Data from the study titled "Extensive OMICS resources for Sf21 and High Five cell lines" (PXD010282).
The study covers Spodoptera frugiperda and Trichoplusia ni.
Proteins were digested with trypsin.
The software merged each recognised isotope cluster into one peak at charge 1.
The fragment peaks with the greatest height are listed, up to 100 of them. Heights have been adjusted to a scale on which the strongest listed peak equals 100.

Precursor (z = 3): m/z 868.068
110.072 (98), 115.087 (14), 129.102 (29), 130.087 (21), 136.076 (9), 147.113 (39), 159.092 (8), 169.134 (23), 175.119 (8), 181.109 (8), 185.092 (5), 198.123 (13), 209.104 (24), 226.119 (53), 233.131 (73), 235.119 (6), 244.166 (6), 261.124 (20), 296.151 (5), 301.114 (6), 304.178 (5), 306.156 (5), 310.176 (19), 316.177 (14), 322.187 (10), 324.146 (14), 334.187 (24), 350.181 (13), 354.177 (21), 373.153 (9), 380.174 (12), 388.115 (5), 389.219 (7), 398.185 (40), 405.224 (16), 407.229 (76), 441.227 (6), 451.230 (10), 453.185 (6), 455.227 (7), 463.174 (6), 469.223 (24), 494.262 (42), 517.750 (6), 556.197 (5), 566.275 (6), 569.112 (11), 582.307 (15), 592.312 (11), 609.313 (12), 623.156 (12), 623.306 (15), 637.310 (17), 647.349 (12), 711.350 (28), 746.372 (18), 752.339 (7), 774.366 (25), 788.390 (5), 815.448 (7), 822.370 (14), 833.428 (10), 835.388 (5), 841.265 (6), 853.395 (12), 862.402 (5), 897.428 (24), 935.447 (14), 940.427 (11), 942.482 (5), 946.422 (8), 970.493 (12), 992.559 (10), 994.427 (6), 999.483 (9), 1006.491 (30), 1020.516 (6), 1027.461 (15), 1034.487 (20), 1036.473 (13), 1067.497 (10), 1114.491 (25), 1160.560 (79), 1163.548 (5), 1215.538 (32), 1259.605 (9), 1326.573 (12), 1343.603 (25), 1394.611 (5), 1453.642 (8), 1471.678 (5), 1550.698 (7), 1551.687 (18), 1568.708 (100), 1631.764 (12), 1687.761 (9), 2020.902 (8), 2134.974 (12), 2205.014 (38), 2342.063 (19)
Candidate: M(ox)IHAIEWHPQQTSSSTEESPYK [high]
Modifications: oxidation on M1 | Molecular formula: C113H168N30O39S | Calculated monoisotopic mass: 2601.1806 Da | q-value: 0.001 | Residues whose order the peaks leave open: M1-I2
Assigned peaks: 110.07: imm(H) | 129.10: y(1)-H2O | 130.09: y(1)-NH3 | 136.08: imm(Y) | 147.11: y(1) | 159.09: imm(W) | 181.11: internal HA-CO | 185.09: internal SP | 198.12: internal PQ-CO | 209.10: internal HA | 226.12: internal PQ | 233.13: a(2) | 235.12: internal HP | 261.12: b(2) | 296.15: internal WH-CO | 310.18: y(2) | 322.19: internal IHA | 324.15: internal WH | 334.19: b(3)-CH4SO | 354.18: internal PQQ | 380.17: b(3)-H2O | 389.22: y(3)-H2O | 398.19: b(3) | 405.22: b(4)-CH4SO | 407.23: y(3) | 441.23: a(4) | 451.23: internal HAIE | 453.19: internal EWH | 455.23: internal PQQT | 469.22: b(4) | 494.26: y(4) | 517.75: b(8)++ | 566.28: b(9)++ | 582.31: b(5) | 623.31: y(5) | 647.35: b(6)-CH4SO | 711.35: b(6) | 752.34: y(6) | 833.43: b(7)-CH4SO | 835.39: y(7)-H2O | 853.40: y(7) | 862.40: precursor-NH3+++ | 897.43: b(7) | 940.43: y(8) | 946.42: y(16)++ | 970.49: b(8)-CH4SO | 1006.49: a(8) | 1027.46: y(9) | 1034.49: b(8) | 1067.50: y(18)++ | 1114.49: y(10) | 1215.54: y(11) | 1259.61: b(10) | 1326.57: y(12)-NH3 | 1343.60: y(12) | 1453.64: y(13)-H2O | 1550.70: y(14)-H2O | 1551.69: y(14)-NH3 | 1568.71: y(14) | 1687.76: y(15)-H2O | 2020.90: y(17) | 2205.01: y(19) | 2342.06: y(20)